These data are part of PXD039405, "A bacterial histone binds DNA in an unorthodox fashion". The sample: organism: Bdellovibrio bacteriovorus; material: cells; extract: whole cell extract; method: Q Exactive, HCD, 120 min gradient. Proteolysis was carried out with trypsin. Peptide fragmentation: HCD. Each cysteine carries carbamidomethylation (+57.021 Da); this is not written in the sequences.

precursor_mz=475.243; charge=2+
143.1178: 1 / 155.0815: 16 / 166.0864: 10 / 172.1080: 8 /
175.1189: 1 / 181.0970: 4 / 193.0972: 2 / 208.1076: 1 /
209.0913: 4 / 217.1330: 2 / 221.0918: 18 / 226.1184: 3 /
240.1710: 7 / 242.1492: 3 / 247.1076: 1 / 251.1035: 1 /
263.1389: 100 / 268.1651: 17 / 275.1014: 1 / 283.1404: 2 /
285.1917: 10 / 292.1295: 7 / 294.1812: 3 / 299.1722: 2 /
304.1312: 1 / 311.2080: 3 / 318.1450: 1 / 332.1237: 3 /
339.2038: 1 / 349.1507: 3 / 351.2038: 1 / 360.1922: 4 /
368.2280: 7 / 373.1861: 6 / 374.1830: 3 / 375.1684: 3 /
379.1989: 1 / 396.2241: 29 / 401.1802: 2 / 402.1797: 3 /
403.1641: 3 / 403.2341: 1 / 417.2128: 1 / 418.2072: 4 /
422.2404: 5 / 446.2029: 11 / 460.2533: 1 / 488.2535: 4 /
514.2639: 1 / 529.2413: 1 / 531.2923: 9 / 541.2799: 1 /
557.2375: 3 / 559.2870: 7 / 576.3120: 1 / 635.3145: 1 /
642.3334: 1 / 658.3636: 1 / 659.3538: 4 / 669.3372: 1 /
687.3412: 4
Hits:
#1 YGAPGLQPF (99%)
Intensity explained: 71%
Bonds covered: 6 of 8
Source protein: Copper-containing nitrite reductase (B9G79_06270, A0A1Z3N6X4)
Observed mass: 948.471 Da
Peptide ends: one end was not made by the enzyme
Annotation:
143.1178: 1 ? / 155.0815: 16 internal PG / 166.0864: 10 y1 / 172.1080: 8 ? /
175.1189: 1 ? / 181.0970: 4 ? / 193.0972: 2 a2 / 208.1076: 1 ? /
209.0913: 4 ? / 217.1330: 2 ? / 221.0918: 18 b2 / 226.1184: 3 internal QP /
240.1710: 7 ? / 242.1492: 3 internal LQ / 247.1076: 1 ? / 251.1035: 1 ? /
263.1389: 100 y2 / 268.1651: 17 internal PGL / 275.1014: 1 ? / 283.1404: 2 internal GAPG /
285.1917: 10 ? / 292.1295: 7 b3 / 294.1812: 3 ? / 299.1722: 2 internal GLQ /
304.1312: 1 ? / 311.2080: 3 ? / 318.1450: 1 ? / 332.1237: 3 ? /
339.2038: 1 internal LQP / 349.1507: 3 ? / 351.2038: 1 ? / 360.1922: 4 ? /
368.2280: 7 ? / 373.1861: 6 y3-H2O / 374.1830: 3 ? / 375.1684: 3 ? /
379.1989: 1 ? / 396.2241: 29 internal PGLQ / 401.1802: 2 ? / 402.1797: 3 ? /
403.1641: 3 ? / 403.2341: 1 ? / 417.2128: 1 ? / 418.2072: 4 a5 /
422.2404: 5 ? / 446.2029: 11 b5 / 460.2533: 1 ? / 488.2535: 4 ? /
514.2639: 1 ? / 529.2413: 1 ? / 531.2923: 9 a6 / 541.2799: 1 b6-H2O /
557.2375: 3 ? / 559.2870: 7 b6 / 576.3120: 1 ? / 635.3145: 1 ? /
642.3334: 1 ? / 658.3636: 1 ? / 659.3538: 4 a7 / 669.3372: 1 b7-H2O /
687.3412: 4 b7